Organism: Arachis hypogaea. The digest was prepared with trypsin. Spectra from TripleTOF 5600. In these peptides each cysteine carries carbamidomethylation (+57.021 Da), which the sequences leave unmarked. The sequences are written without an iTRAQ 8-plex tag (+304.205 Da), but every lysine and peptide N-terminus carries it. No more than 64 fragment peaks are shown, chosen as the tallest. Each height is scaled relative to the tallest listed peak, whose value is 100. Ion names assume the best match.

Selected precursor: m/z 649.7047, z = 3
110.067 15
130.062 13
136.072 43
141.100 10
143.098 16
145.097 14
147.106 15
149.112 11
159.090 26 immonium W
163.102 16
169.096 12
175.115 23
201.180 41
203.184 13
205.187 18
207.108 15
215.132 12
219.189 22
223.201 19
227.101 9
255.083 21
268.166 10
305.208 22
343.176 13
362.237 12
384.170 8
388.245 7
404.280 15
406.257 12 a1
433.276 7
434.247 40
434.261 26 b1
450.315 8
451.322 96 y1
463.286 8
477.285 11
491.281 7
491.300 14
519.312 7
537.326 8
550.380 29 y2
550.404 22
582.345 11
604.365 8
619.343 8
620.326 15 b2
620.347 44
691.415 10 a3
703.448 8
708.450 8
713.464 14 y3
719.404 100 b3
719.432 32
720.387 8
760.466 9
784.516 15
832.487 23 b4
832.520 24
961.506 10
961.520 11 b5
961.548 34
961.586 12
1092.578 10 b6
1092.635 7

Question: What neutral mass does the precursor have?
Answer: 1946.092 Da, where the mass equals 3 times (m/z − 1.00728).

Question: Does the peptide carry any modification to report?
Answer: The answer is no.

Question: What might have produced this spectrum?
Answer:
1) EWVIEMAAYVK (confident)

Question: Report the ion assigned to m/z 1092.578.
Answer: The signal at m/z 1092.578 is annotated b6: the first 6 residues (EWVIEM), charge 1+.